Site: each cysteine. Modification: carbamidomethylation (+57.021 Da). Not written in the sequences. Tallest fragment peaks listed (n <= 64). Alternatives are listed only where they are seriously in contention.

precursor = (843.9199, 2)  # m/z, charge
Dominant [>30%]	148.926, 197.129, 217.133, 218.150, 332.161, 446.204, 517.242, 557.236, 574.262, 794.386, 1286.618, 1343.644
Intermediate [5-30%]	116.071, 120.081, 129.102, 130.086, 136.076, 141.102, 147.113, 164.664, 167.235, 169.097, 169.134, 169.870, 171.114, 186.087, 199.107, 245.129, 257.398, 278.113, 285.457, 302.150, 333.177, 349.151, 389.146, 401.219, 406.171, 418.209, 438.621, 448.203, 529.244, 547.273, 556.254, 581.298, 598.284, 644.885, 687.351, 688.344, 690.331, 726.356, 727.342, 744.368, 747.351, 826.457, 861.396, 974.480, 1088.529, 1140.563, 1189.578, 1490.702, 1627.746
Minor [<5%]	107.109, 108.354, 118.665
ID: VPFGPTNLNGE[+14.0157]VDDAK (confidence 0.90)
Modified residues: methylation on E11; Calculated mass: 1685.8261 Da; Precursor error: -0.5 ppm; Bond coverage: 15 of 15; Precursor neutral mass: 1685.825 Da
Peaks accounted for:
* 120.081 = F immonium
* 129.102 = y1-H2O+
* 130.086 = y1-NH3+
* 147.113 = y1+
* 169.134 = a2+
* 197.129 = b2+
* 218.150 = y2+
* 302.150 = int. PFG
* 333.177 = y3+
* 401.219 = b4+
* 448.203 = y4+
* 547.273 = y5+
* 690.331 = y6+
* 747.351 = y7+
* 794.386 = y15++
* 861.396 = y8+
* 974.480 = y9+
* 1088.529 = y10+
* 1140.563 = b11+
* 1189.578 = y11+
* 1286.618 = y12+
* 1343.644 = y13+
* 1490.702 = y14+

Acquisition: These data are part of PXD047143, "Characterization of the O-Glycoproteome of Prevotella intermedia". Taxon: Prevotella intermedia ATCC 25611 = DSM 20706. Recorded for this sample: strain: ATCC 25611. Protein cleavage by trypsin. Mass spectrometer used: Orbitrap Fusion Lumos.